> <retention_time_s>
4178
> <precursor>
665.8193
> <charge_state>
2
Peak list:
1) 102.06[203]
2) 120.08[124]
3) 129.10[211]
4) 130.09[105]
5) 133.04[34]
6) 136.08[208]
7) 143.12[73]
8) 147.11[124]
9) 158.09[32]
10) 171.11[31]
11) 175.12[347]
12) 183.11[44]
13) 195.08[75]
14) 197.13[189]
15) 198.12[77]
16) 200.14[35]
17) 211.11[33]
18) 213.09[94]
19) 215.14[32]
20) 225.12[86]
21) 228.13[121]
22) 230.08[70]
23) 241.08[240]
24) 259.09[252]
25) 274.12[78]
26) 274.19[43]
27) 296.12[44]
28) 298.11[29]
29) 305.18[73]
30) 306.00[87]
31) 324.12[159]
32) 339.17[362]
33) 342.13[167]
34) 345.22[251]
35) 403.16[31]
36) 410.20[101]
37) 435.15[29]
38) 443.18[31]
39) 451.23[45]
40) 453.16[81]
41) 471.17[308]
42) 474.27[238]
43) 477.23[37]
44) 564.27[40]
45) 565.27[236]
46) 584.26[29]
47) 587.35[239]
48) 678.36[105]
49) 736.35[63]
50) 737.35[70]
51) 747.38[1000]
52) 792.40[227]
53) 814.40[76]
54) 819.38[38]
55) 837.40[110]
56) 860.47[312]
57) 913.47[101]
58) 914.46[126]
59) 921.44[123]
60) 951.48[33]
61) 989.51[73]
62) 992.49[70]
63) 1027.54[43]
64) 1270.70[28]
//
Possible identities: {"[Gln->pyro-Glu]-QTEEIC[Carbamidomethyl]LEAVR": 0.70, "[Gln->pyro-Glu]-QTEEIC[Carbamidomethyl]IEAVR": 0.30}
Measured neutral mass: 1329.624 Da
Ions assigned for the leading candidate:
- imm(E), 102.06
- imm(C(cam)), 133.04
- internal-AV-28, 143.12
- y1-17, 158.09
- internal-AV, 171.11
- y1, 175.12
- b2-18, 195.08
- b2, 213.09
- internal-EE-18, 241.08
- internal-EE, 259.09
- internal-IC[Carbamidomethyl], 274.12
- y2, 274.19
- b3-18, 324.12
- b3, 342.13
- y3, 345.22
- internal-EIC[Carbamidomethyl], 403.16
- a4, 443.18
- b4-18, 453.16
- b4, 471.17
- y4, 474.27
- b5, 584.26
- y5, 587.35
- y6, 747.38
- y7, 860.47
- y8, 989.51

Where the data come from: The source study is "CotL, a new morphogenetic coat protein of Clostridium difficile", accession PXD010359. Biological source: Clostridioides difficile 630. Cleaved with trypsin. Instrument: Q Exactive HF, HCD.